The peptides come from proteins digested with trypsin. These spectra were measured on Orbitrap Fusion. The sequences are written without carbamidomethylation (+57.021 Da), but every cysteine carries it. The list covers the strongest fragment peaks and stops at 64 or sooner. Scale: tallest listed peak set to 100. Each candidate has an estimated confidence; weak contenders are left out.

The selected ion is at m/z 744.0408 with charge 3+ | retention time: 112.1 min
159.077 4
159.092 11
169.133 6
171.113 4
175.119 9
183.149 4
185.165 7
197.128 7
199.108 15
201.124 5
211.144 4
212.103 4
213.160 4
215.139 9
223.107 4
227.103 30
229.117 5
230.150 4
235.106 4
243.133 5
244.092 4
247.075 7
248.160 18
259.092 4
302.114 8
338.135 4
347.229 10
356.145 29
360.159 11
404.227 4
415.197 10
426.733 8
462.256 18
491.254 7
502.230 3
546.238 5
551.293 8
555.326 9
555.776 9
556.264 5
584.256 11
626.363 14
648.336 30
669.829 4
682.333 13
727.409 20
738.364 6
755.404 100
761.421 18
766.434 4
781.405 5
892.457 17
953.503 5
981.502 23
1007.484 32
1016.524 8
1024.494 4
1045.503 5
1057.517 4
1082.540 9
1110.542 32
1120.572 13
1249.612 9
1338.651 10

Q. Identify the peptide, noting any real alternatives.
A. {"LVRGEAEPEEIDMLWDVTK": "near certain, 99%"}

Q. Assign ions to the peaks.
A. 755.40 b7; 1007.48 y8; 1110.54 b10; 227.10 int(EP); 648.34 y5; 356.15 int(EPE); 981.50 b9; 727.41 a7; 462.26 y4; 761.42 y6; 248.16 y2; 892.46 y7; 199.11 int(EP-CO); 626.36 b6; 1120.57 y9; 584.26 int(PEEID); 159.09 imm(W); 360.16 int(IDM); 347.23 y3; 1338.65 b12; 415.20 int(LWD); 555.33 b5; 1249.61 y10; 555.78 b10++; 215.14 int(EI-CO); 302.11 int(WD); 426.73 b8++; 247.08 int(DM); 185.17 a2; 491.25 b9++; 738.36 y12++; 953.50 a9; 229.12 int(ID); 243.13 int(EI); 201.12 int(VT); 546.24 int(DMLW); 338.14 int(EPE-H2O); 669.83 b12++; 259.09 int(EE); 213.16 b2; 230.15 y2-H2O; 502.23 int(WDVT)

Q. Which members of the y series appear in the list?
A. y2, y3, y4, y5, y6, y7, y8, y9, y10 and y12.

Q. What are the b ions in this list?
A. b2, b5, b6, b7, b8, b9, b10 and b12.

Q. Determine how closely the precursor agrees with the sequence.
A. Since the calculated m/z is 744.0402, the error works out to +0.8 ppm.

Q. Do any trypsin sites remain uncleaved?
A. Number missed: 1, directly after R3.